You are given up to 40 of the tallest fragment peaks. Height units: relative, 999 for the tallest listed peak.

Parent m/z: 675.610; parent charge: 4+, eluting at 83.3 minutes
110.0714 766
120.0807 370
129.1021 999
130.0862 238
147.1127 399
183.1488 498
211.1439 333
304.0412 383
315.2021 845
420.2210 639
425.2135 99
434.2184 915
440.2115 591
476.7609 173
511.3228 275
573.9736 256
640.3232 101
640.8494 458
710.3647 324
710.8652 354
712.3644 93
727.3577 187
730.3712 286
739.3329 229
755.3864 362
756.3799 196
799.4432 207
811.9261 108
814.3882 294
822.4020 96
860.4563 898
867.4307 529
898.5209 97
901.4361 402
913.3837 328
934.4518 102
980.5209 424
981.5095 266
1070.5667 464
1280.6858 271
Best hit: KLAGEGSSHLPLGGDPLGDVC(cam)KPVPAK
Probability: 90%
Modifications: carbamidomethylation on C21
Elemental formula: C118H195N33O37S
Matched intensity: 75%
Cleavages seen: 12 of 26
Source protein: Spermatogenesis-associated protein 31E1 (SPATA31E1, Q6ZUB1)
Position in protein: 146-172
Protein's organism: Homo sapiens
Measured neutral mass: 2698.411 Da
Residues the ladder does not order: K1-S8, G13-D15, P16-L17, G18-D19, C21-K22, P23-V24, P25-A26
Fragment assignments: {"y1": 147.1127, "y3": 315.2021, "y5": 511.3228, "y7": 799.4432, "y8": 898.5209, "y10": 1070.5667, "y12": 1280.6858, "y12²⁺": 640.8494, "y15²⁺": 755.3864, "y16²⁺": 811.9261, "y17²⁺": 860.4563, "y17³⁺": 573.9736, "b8": 730.3712, "b9": 867.4307, "b9²⁺": 434.2184, "b10": 980.5209, "b15²⁺": 710.3647, "y1-H2O": 129.1021, "y1-NH3": 130.0862, "b8-H2O": 712.3644, "b9-H2O²⁺": 425.2135, "LP-CO internal": 183.1488, "LP internal": 211.1439, "PLGGD internal": 440.2115, "H immonium": 110.0714, "b15²⁺+i": 710.8652}

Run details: The sample is from Homo sapiens. Recorded for this sample: material: ejaculated spermatozoa. The protease used was trypsin. Ion dissociation was performed by HCD.